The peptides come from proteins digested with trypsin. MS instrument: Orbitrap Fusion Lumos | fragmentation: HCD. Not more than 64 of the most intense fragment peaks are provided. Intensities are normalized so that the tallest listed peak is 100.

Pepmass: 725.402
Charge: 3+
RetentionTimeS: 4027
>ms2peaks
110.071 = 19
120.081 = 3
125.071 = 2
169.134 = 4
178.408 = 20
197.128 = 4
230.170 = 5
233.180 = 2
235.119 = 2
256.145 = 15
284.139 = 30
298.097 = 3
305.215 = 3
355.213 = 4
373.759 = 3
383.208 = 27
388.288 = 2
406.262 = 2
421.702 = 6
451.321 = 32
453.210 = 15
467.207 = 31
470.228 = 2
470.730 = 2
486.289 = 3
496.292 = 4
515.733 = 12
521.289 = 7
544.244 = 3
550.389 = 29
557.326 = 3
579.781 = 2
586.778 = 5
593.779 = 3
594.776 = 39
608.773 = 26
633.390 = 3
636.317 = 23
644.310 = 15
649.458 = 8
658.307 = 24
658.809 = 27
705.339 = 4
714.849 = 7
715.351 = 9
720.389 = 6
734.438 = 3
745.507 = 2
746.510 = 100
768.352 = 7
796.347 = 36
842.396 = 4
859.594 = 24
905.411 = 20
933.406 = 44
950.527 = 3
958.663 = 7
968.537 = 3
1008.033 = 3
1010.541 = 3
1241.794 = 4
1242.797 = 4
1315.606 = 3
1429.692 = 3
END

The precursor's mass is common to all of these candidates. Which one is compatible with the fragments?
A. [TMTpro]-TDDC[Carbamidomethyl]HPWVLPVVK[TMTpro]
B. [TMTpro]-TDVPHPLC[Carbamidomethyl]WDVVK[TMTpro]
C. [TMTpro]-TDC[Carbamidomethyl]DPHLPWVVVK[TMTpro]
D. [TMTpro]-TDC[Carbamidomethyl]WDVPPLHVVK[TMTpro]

Choose A, [TMTpro]-TDDC[Carbamidomethyl]HPWVLPVVK[TMTpro].

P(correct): 99%
Fragment ions:
imm H: 110.07
internal-PV-CO: 169.13
internal-PV: 197.13
internal-HP: 235.12
internal-PW-CO: 256.15
internal-PW: 284.14
internal-C[Carbamidomethyl]H: 298.10
intact tag: 305.22
y4^2: 373.76
internal-PWV: 383.21
b1: 406.26
y1: 451.32
b5^2: 467.21
internal-PWVL: 496.29
b6^2: 515.73
b2: 521.29
y2: 550.39
b7^2: 608.77
b3: 636.32
y3: 649.46
b8^2: 658.31
b8^2 iso1: 658.81
b9^2: 714.85
b9^2 iso1: 715.35
y4: 746.51
a4: 768.35
b4: 796.35
y5: 859.59
a5: 905.41
b5: 933.41
y6: 958.66
y8: 1241.79
y8 iso1: 1242.80
b8: 1315.61